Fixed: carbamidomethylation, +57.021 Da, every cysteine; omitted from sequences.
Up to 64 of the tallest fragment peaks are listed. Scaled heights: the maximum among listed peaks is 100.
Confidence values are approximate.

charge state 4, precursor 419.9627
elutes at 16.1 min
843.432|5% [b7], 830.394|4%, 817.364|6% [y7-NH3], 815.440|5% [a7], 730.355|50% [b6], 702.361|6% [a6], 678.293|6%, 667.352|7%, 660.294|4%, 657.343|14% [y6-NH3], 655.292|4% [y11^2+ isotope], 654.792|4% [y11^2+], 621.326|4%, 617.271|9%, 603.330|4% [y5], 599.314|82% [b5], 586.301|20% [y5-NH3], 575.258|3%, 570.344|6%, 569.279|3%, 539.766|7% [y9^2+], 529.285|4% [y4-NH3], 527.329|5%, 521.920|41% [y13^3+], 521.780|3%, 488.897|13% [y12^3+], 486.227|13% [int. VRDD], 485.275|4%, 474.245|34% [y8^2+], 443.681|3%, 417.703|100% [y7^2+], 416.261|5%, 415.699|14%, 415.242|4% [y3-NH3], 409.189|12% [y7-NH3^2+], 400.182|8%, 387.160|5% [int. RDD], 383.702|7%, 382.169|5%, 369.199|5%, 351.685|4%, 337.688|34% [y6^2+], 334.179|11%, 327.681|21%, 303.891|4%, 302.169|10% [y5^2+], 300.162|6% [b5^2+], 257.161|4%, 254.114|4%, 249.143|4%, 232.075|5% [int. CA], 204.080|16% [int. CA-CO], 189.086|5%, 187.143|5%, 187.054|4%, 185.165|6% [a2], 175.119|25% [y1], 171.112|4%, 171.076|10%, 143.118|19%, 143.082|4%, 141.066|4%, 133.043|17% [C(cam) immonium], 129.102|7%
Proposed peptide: IVRDDMLCAGNTRR
Probability correct: 99%
Share of listed intensity explained: 72% | Bonds covered: 9 of 13 | Observed mass: 1675.822 Da | Residues the ladder does not order: G10-R13

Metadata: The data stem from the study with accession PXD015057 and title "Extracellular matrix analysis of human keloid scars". Species sampled: Homo sapiens. Sample details: material: dermis (de-epithelialized skin); extract: 4 M guanidine hydrochloride (integral ECM fraction). Protease for the digest: trypsin. Run on Q Exactive.